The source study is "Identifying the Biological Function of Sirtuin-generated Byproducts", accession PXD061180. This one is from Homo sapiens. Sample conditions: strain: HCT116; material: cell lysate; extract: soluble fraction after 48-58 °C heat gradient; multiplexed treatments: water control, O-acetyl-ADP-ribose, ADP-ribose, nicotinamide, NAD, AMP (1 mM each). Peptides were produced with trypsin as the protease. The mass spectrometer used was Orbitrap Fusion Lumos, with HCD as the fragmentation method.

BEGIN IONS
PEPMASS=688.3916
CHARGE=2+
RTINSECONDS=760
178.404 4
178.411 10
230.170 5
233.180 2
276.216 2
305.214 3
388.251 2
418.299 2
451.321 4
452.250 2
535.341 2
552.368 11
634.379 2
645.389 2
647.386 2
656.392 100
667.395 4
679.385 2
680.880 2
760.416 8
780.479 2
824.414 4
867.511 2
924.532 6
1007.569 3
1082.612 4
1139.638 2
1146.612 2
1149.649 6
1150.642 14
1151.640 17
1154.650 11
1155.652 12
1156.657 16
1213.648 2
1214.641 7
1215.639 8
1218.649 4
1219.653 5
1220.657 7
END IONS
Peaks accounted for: 305.21 = cleaved tag, 451.32 = y1, 452.25 = b1, 535.34 = y2-17, 552.37 = y2, 645.39 = b4-64, 656.39 = p-64^2+, 667.40 = y3, 679.39 = p-18^2+, 760.42 = b5-64, 780.48 = y4, 824.41 = b5, 867.51 = y5, 924.53 = y6
Best hit: [TMTpro]-M[Oxidation]GSLDTK[TMTpro]
ID confidence: 90%
Not ruled out: none close
Intensity explained: 50%
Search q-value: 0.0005
From protein: BRISC and BRCA1-A complex member 1 (BABAM1, Q9NWV8)
Organism: Homo sapiens
Neutral mass: 1374.769 Da
Peptide ends: one end was not made by the enzyme
Residues the ladder does not order: none